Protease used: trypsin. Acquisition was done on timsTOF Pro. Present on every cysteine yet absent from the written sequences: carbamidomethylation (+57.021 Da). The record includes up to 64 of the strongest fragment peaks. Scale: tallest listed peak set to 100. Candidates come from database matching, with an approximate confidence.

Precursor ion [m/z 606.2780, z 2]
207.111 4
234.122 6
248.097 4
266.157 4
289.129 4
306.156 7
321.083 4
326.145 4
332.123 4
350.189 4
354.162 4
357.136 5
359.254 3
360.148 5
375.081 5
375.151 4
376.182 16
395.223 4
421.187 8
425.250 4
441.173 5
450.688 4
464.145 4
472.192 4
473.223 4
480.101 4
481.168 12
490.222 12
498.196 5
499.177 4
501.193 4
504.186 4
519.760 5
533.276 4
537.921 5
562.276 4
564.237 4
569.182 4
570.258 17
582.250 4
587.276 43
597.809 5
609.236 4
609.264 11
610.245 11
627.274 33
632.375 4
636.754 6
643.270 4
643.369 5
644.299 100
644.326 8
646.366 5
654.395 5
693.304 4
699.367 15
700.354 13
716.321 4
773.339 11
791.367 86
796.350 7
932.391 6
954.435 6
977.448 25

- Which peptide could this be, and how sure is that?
  SFWFGPNNDK
Chance of being right: 0.99

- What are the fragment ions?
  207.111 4 a2
234.122 6 none
248.097 4 none
266.157 4 none
289.129 4 none
306.156 7 none
321.083 4 none
326.145 4 int. PNN
332.123 4 none
350.189 4 none
354.162 4 none
357.136 5 none
359.254 3 none
360.148 5 none
375.081 5 none
375.151 4 none
376.182 16 y3
395.223 4 none
421.187 8 b3
425.250 4 none
441.173 5 int. PNND
450.688 4 none
464.145 4 none
472.192 4 none
473.223 4 none
480.101 4 none
481.168 12 none
490.222 12 y4
498.196 5 none
499.177 4 none
501.193 4 none
504.186 4 none
519.760 5 none
533.276 4 none
537.921 5 none
562.276 4 none
564.237 4 none
569.182 4 none
570.258 17 none
582.250 4 none
587.276 43 y5
597.809 5 none
609.236 4 none
609.264 11 none
610.245 11 none
627.274 33 y6-17
632.375 4 none
636.754 6 none
643.270 4 none
643.369 5 none
644.299 100 y6
644.326 8 none
646.366 5 none
654.395 5 none
693.304 4 none
699.367 15 none
700.354 13 none
716.321 4 none
773.339 11 none
791.367 86 y7
796.350 7 none
932.391 6 none
954.435 6 none
977.448 25 y8

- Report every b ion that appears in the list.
  b3.